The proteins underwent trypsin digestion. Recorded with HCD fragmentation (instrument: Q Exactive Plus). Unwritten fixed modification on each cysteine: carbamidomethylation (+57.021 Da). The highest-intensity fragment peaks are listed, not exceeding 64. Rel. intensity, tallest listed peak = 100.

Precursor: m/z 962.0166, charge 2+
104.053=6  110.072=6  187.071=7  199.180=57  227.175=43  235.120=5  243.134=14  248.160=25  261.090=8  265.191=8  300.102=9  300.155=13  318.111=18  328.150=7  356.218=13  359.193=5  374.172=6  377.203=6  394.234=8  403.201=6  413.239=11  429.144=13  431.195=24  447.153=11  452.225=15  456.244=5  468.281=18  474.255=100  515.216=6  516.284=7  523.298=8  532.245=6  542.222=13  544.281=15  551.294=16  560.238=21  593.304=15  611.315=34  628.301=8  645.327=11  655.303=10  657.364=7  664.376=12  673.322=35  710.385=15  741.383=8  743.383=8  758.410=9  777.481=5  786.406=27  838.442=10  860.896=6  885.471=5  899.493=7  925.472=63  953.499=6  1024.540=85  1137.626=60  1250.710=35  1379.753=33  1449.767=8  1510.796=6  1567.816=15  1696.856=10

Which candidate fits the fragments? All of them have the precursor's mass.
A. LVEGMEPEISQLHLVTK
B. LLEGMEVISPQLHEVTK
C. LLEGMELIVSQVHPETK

Pick C, LLEGMELIVSQVHPETK.

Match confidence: 99%
Fragment matches: y4 (474.255); y9 (1024.540); y8 (925.472); y10 (1137.626); a2 (199.180); b2 (227.175); b6 (673.322); y11 (1250.710); y5 (611.315); y12 (1379.753); b7 (786.406); y2 (248.160); internal LEGM (431.195); internal EGM (318.111); y5-H2O (593.304); b5 (544.281); internal SQVH (452.225); y6 (710.385); y14 (1567.816); internal LE (243.134); internal LEG (300.155); b3 (356.218); b4 (413.239); a6 (645.327); internal EGME (447.153); y15 (1696.856); y7 (838.442); a7 (758.410); internal EGM-H2O (300.102); internal ME (261.090); b13 (1449.767); b8 (899.493); internal PET (328.150); internal EG (187.071); a5 (516.284); immonium H (110.072); y13 (1510.796); internal MEL (374.172); precursor-NH3++ (953.499); immonium M (104.053); y3 (377.203); y4-H2O (456.244); y3-H2O (359.193); internal HP (235.120)